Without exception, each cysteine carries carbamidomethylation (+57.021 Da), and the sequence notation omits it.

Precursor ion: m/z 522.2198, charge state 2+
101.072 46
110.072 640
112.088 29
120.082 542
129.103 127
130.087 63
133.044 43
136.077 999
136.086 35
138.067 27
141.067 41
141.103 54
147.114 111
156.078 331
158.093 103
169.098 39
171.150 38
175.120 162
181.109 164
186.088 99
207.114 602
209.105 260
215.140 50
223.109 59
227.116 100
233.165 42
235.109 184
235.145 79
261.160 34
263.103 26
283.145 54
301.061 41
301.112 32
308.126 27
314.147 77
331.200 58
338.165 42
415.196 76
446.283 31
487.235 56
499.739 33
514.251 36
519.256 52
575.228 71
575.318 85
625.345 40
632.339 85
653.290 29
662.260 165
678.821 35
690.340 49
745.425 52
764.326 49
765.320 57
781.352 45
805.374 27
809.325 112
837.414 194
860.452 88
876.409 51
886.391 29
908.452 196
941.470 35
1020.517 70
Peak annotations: H immonium = 110.072 | F immonium = 120.082 | C(cam) immonium = 133.044 | Y immonium = 136.077 | y1-H2O = 138.067 | y1 = 156.078 | a2 = 207.114 | y2-H2O = 209.105 | y2 = 227.116 | b2 = 235.109 | y3 = 314.147 | y4 = 415.196 | y5 = 575.228 | y6 = 662.260 | y7 = 809.325
Possible peptides:
1) AYFSCTSAH: high
Modifications: only the fixed ones
Molecular formula: C45H62N12O15S
Calculated mass: 1042.4178 Da
Precursor error: +6.9 ppm
Share of listed intensity explained: 58%
Bonds covered: 7 of 8
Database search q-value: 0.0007
Termini: one end was not made by the enzyme
Stretches of unproven order: A1-Y2

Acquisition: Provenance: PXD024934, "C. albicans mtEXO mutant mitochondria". Source species: Candida albicans. Conditions of this sample: material: isolated mitochondria; extract: FASP trypsin digest. The proteins were cleaved with trypsin. The spectra come from LTQ Orbitrap Elite, and fragmentation was by HCD.